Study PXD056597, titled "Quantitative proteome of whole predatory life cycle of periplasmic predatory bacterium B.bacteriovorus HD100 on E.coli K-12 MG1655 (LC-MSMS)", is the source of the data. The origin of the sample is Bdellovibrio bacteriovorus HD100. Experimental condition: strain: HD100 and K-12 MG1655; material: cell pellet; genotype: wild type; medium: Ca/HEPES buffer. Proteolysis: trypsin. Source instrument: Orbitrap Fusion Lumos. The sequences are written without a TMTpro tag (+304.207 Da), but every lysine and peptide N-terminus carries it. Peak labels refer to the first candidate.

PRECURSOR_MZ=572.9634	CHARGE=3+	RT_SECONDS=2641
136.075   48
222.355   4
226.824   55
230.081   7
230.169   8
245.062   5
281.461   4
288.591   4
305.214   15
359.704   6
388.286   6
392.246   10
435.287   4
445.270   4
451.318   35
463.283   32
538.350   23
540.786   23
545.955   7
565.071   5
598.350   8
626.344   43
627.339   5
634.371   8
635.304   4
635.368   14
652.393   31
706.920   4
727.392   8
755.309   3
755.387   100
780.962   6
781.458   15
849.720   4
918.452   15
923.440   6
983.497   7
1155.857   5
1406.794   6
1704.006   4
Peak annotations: y1 +K 451.318; y2 +S 538.350; y3 +N 652.393; b1 +S 392.246; b2 +A 463.283; b3 +Y 626.344; b4 +E 755.387; b5 +Y 918.452; y3-NH3 635.368; b2-H2O 445.270; a2 435.287; a3 598.350; a4 727.392; immonium Y 136.075; tag ion 305.214
Best hit: SAYEYM[Oxidation]NSK
Probability: 0.99
Could also be: n/a
Modified residues: oxidation on M6
Molecular formula: C63[13C]14H119N13[15N]4O24S
Calculated mass: 1715.8686 Da
Mass error: -0.1 ppm
Intensity explained: 65%
Bond coverage: 8 of 8
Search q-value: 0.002
From protein: Adventurous gliding motility protein U (agmU, Q6MPL7)
Position in protein: 1035-1043
Precursor neutral mass: 1715.868 Da
Stretches of unproven order: none